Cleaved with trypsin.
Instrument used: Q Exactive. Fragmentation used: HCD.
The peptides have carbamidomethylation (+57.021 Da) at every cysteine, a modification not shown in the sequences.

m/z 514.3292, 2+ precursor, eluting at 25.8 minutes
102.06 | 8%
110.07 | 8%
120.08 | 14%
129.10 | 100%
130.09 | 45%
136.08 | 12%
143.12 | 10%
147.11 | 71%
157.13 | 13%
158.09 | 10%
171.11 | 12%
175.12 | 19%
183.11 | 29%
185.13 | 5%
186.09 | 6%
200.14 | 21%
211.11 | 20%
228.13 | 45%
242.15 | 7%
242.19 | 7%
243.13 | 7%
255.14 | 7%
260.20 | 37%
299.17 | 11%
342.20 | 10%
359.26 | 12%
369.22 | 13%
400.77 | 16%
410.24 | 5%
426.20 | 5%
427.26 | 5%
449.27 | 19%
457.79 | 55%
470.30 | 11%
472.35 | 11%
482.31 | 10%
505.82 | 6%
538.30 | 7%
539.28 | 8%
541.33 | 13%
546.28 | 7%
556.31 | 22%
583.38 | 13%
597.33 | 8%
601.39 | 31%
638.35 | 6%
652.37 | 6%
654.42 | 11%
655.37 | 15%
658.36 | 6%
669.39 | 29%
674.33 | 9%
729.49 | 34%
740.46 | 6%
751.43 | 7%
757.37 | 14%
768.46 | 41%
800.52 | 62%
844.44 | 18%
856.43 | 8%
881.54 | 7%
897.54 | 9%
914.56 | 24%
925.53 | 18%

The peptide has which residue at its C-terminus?
Lysine, K.

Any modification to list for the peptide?
None.

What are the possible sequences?
1) LNAKEIVLK, probability 99%

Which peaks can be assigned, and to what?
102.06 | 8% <E immonium>
110.07 | 8% <none>
120.08 | 14% <none>
129.10 | 100% <y1-H2O+>
130.09 | 45% <y1-NH3+>
136.08 | 12% <none>
143.12 | 10% <none>
147.11 | 71% <y1+>
157.13 | 13% <none>
158.09 | 10% <internal-NA-CO>
171.11 | 12% <none>
175.12 | 19% <none>
183.11 | 29% <none>
185.13 | 5% <none>
186.09 | 6% <internal-NA>
200.14 | 21% <a2+>
211.11 | 20% <b2-NH3+>
228.13 | 45% <b2+>
242.15 | 7% <none>
242.19 | 7% <y2-H2O+>
243.13 | 7% <internal-EI>
255.14 | 7% <none>
260.20 | 37% <y2+>
299.17 | 11% <b3+>
342.20 | 10% <internal-EIV>
359.26 | 12% <y3+>
369.22 | 13% <none>
400.77 | 16% <y7++>
410.24 | 5% <b4-NH3+>
426.20 | 5% <none>
427.26 | 5% <b4+>
449.27 | 19% <y8-NH3++>
457.79 | 55% <y8++>
470.30 | 11% <internal-KEIV>
472.35 | 11% <y4+>
482.31 | 10% <none>
505.82 | 6% <prec-NH3++>
538.30 | 7% <b5-H2O+>
539.28 | 8% <b5-NH3+>
541.33 | 13% <none>
546.28 | 7% <none>
556.31 | 22% <b5+>
583.38 | 13% <y5-H2O+>
597.33 | 8% <none>
601.39 | 31% <y5+>
638.35 | 6% <none>
652.37 | 6% <b6-NH3+>
654.42 | 11% <none>
655.37 | 15% <none>
658.36 | 6% <none>
669.39 | 29% <b6+>
674.33 | 9% <none>
729.49 | 34% <y6+>
740.46 | 6% <a7+>
751.43 | 7% <b7-NH3+>
757.37 | 14% <none>
768.46 | 41% <b7+>
800.52 | 62% <y7+>
844.44 | 18% <none>
856.43 | 8% <none>
881.54 | 7% <b8+>
897.54 | 9% <y8-NH3+>
914.56 | 24% <y8+>
925.53 | 18% <none>
Likely interfering peptide: ALGLQFHSR [z=2] - y1+ 175.12, b2+ 185.13, b3+ 242.15, y4+ 546.28, y5+ 674.33, y7+ 844.44